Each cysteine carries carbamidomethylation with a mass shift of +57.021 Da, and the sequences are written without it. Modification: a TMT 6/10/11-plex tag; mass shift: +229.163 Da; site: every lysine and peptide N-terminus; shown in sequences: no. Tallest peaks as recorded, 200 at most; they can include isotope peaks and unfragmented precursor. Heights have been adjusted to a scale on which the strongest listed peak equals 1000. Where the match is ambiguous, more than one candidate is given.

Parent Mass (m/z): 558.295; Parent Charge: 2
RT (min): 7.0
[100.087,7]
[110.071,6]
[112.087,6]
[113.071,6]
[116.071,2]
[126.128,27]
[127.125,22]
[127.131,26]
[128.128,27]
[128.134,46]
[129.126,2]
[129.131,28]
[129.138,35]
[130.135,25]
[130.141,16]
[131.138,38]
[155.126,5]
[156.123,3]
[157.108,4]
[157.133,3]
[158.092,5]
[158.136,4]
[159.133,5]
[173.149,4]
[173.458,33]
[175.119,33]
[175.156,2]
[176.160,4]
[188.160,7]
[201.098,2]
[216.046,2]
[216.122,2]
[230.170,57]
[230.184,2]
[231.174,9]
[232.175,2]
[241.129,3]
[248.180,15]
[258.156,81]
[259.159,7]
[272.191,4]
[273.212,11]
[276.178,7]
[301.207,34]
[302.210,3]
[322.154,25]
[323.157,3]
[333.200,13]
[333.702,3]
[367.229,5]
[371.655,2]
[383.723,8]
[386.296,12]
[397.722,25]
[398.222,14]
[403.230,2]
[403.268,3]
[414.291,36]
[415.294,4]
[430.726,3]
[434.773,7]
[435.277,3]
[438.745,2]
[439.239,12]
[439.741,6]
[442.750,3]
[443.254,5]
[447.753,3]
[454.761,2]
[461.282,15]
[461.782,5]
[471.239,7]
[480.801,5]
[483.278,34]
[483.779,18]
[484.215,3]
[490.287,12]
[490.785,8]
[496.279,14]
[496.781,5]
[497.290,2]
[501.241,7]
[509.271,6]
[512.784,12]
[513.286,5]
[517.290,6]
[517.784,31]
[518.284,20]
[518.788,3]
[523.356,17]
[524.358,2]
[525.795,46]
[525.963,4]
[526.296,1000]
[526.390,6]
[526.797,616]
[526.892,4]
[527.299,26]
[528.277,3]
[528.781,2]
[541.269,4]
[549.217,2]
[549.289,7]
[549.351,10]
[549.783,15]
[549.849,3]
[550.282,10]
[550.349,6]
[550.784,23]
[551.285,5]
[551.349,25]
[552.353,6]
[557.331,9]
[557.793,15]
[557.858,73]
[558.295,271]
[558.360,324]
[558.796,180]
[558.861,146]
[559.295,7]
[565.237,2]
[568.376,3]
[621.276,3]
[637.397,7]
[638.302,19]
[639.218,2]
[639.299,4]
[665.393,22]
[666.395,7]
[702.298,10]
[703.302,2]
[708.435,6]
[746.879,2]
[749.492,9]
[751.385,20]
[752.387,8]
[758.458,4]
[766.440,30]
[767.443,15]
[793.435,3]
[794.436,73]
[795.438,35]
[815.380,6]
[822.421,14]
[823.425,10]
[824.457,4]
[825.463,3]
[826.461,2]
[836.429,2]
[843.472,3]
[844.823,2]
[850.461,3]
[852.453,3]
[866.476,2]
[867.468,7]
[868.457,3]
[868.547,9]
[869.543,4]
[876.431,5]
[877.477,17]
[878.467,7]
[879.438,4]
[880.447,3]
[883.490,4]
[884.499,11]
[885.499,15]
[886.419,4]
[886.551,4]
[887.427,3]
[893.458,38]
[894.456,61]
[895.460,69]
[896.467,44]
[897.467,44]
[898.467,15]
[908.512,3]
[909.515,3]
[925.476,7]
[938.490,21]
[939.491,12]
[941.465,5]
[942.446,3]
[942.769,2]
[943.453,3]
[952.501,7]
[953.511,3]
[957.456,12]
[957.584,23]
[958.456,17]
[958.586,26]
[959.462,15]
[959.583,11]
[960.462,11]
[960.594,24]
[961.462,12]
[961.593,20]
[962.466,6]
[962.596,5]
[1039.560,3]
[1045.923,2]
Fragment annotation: y1 +R (175.119), y2 +M[Oxidation] (322.154), y4 +NE (565.237), y5 +H (702.298), y6 +I (815.380), b1 +A (301.207), b2 +I (414.291), b3 +H (551.349), b4 +N (665.393), b4^2 (333.200), b5 +E (794.436), b5^2 (397.722), b6 +M[Oxidation] (941.465), b6^2 (471.239), y1-H2O (157.108), y1-NH3 (158.092), y2-CH4SO (258.156), y4-CH4SO (501.241), y5-CH4SO (638.302), y6-CH4SO (751.385), b6-CH4SO (877.477), a1 (273.212), a2 (386.296), a3 (523.356), a4 (637.397), a5 (766.440), prec-CH4SO^2 (526.296), prec-H2O^2 (549.289), prec-NH3^2 (549.783), prec^2 (558.295), immonium H (110.071), immonium R-NH3 (112.087), cleaved tag (230.170), reporter (126.128), reporter (127.125), reporter (127.131), reporter (128.128), reporter (128.134), reporter (129.126), reporter (129.131), reporter (129.138), reporter (130.135), reporter (130.141), reporter (131.138), cleaved tag M+1 (231.174), cleaved tag M+2 (232.175), y2-CH4SO M+1 (259.159), b1 M+1 (302.210), y2 M+1 (323.157), b4^2 M+1 (333.702), b5^2 M+1 (398.222), b2 M+1 (415.294), a3 M+1 (524.358), prec-CH4SO^2 M+1 (526.797), prec-CH4SO^2 M+2 (527.299), prec-NH3^2 M+1 (550.282), b3 M+1 (552.353), prec^2 M+1 (558.796), prec^2 M+2 (559.295), y5-CH4SO M+1 (639.299), b4 M+1 (666.395), y5 M+1 (703.302), y6-CH4SO M+1 (752.387), a5 M+1 (767.443), b5 M+1 (795.438)
Match: AIHNEM[Oxidation]R
Posterior probability: 99%
Other candidates: -
Bond coverage: 6 of 6
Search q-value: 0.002
Organism: Homo sapiens
Precursor neutral mass: 1114.575 Da
Cleavage: one end was not made by the enzyme
Order not fixed by the main ion series: none

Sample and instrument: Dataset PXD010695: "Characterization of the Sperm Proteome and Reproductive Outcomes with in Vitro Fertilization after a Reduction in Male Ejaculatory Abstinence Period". Organism of origin: Homo sapiens. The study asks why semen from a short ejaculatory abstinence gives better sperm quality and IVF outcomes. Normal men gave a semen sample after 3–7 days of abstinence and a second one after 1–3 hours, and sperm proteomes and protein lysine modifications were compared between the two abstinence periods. The sample: material: sperm from semen; clinical group: normal. The protein sample was treated with trypsin for digestion. Spectra were recorded on Orbitrap Fusion using HCD fragmentation.